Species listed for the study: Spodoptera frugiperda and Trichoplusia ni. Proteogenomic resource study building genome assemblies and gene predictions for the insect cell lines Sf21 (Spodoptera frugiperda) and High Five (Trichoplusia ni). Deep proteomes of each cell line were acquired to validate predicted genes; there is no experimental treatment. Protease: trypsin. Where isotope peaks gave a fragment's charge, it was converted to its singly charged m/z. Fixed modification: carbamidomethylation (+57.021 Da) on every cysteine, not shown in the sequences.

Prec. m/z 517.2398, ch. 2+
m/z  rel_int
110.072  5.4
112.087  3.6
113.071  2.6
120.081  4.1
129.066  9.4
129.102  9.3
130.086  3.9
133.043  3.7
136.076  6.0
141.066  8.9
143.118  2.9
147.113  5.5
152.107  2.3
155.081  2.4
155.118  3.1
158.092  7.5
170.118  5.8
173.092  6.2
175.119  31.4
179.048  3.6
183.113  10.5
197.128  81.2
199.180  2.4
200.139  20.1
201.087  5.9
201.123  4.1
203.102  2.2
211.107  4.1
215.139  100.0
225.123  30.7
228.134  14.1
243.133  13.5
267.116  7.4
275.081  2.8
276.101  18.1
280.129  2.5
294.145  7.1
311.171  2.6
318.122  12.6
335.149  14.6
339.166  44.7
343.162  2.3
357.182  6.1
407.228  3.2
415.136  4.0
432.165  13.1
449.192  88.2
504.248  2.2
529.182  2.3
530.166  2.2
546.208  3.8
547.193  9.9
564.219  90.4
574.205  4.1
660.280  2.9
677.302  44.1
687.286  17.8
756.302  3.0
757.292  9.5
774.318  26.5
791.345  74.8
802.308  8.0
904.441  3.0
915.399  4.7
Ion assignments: 175.119 y1 +R, 335.149 y2 +C, 449.192 y3 +N, 564.219 y4 +D, 677.302 y5 +L, 791.345 y6 +N, 243.133 b2 +EL, 158.092 y1-NH3, 318.122 y2-NH3, 432.165 y3-NH3, 546.208 y4-H2O, 547.193 y4-NH3, 660.280 y5-NH3, 774.318 y6-NH3, 225.123 b2-H2O, 339.166 b3-H2O, 215.139 a2, 200.139 int(LN-CO), 228.134 int(LN), 275.081 int(NC), 343.162 int(NLD), 112.087 Imm-R-NH3, 133.043 Imm-C(cam)
Call: ELNLDNCR, 0.99
Mods: only the fixed ones
Chemical formula: C40H68N14O16S
Mass error: -0.8 ppm
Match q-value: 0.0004
Neutral mass: 1032.465 Da
Residues whose order the peaks leave open: E1-L2